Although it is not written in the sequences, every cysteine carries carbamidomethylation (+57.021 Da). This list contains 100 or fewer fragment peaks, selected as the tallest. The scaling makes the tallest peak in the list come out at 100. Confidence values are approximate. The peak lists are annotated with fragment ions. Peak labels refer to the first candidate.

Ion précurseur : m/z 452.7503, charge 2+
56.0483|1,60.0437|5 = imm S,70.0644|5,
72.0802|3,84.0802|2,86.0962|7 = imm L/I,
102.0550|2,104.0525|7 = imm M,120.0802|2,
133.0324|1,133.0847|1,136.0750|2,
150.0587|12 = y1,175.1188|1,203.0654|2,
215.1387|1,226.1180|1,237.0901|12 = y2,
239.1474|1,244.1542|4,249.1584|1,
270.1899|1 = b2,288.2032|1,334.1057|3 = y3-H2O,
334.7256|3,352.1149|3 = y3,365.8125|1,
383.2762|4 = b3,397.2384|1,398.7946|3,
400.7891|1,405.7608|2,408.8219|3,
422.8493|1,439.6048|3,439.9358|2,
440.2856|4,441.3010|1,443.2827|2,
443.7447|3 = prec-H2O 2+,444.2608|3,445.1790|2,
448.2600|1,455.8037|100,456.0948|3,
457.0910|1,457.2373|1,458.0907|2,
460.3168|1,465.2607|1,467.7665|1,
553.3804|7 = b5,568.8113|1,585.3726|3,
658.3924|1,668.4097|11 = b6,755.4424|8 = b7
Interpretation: RILGIDSM, probability 95%
PTMs: none; Precursor mass error: +1.4 ppm; Share of listed intensity explained: 31%; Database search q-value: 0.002; Observed mass: 903.486 Da; Termini: one end was not made by the enzyme

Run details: Protein digestion was performed with trypsin. Fragmentation = CID.